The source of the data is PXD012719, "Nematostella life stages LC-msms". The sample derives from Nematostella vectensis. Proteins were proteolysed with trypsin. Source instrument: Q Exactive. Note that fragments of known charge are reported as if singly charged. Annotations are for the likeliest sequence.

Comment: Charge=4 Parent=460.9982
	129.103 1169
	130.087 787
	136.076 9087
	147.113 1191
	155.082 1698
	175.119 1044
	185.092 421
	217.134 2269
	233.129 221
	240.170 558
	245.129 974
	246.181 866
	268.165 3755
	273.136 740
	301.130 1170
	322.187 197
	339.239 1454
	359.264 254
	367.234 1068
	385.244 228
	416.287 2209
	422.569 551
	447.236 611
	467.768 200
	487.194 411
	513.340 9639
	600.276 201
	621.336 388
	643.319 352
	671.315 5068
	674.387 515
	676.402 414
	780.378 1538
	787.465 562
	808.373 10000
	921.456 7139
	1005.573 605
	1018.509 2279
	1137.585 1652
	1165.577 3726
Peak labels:
  147.11 y1
  246.18 y2
  359.26 y3
  416.29 y4
  513.34 y5
  676.40 y6
  301.13 b2
  487.19 b4
  600.28 b5
  671.32 b6
  808.37 b7
  921.46 b8
  1018.51 b9
  1165.58 b10
  129.10 y1-H2O
  130.09 y1-NH3
  273.14 a2
  643.32 a6
  780.38 a7
  1137.59 a10
  155.08 internal PG
  217.13 internal PF-CO
  245.13 internal PF
  268.17 internal PGL
  322.19 internal LAH
  367.23 internal PGLV
  136.08 imm Y
Sequence: HYADLAHLPFYPGLVK
Probability: 99%
PTMs: none
Elemental formula: C90H129N21O21
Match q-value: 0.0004
Protein match: nucleoside-diphosphate kinase (NEMVEDRAFT_v1g115087, A7SE67)
Protein's organism: Nematostella vectensis
Measured neutral mass: 1839.964 Da